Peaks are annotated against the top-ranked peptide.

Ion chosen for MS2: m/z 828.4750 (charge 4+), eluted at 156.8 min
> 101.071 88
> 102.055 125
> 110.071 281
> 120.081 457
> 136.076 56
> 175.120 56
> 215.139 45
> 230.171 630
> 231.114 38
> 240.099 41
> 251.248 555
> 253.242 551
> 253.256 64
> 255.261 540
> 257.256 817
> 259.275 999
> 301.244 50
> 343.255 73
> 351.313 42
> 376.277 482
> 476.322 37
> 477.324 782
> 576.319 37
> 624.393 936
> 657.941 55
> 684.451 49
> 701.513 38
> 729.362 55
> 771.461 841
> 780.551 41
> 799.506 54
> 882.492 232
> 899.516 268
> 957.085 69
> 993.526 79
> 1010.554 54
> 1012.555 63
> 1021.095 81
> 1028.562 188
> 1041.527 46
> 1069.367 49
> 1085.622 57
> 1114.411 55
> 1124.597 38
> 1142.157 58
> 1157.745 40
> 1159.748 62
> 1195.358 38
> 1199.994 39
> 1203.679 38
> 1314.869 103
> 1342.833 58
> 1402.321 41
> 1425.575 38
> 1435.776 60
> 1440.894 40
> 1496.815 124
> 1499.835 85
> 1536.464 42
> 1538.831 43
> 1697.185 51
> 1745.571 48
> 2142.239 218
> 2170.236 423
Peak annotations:
* 101.071 = Imm-Q
* 102.055 = Imm-E
* 120.081 = Imm-F
* 230.171 = tag ion
* 343.255 = b1
* 376.277 = y1
* 477.324 = y2
* 624.393 = y3
* 657.941 = b5++
* 771.461 = y4
* 882.492 = y5-NH3
* 899.516 = y5
* 1010.554 = y6-H2O
* 1021.095 = b12++
* 1028.562 = y6
* 1085.622 = b13++
* 1142.157 = b14++
* 1314.869 = b5
* 2142.239 = a13
* 2170.236 = b13
Peptide candidates:
#1 (+229.16)-IK(+229.16)EQK(+229.16)PGQLSDEEIEQFFTK(+229.16)	99%
Error: +2.3 ppm
Bonds covered: 10 of 19
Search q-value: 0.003
Precursor neutral mass: 3309.871 Da
Order not shown by the fragments: K2-K5, P6-E12

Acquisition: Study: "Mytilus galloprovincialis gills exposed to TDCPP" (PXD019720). Sample source (organism): Mytilus galloprovincialis. The digest was prepared with trypsin. Measured on LTQ Orbitrap Elite.